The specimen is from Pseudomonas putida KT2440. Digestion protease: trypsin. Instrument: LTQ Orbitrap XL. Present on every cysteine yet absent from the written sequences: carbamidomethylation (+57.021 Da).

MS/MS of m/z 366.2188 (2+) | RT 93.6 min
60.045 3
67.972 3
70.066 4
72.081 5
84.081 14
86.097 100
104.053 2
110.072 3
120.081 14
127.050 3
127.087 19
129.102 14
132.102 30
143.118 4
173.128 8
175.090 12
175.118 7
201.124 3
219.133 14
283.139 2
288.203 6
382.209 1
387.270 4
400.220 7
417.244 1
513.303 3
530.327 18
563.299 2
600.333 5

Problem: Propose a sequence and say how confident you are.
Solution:
* GDKVLSI [95%]

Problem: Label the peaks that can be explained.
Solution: 132.102 y1; 219.133 y2; 400.220 b4; 513.303 b5; 600.333 b6; 201.124 y2-H2O; 283.139 b3-H2O; 382.209 b4-H2O; 60.045 imm(S); 72.081 imm(V); 84.081 imm(K-NH3); 86.097 imm(L/I)

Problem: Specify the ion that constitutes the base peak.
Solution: For m/z 86.097, the assignment is imm(L/I): the immonium ion of leucine or isoleucine.

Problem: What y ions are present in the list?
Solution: y1 and y2.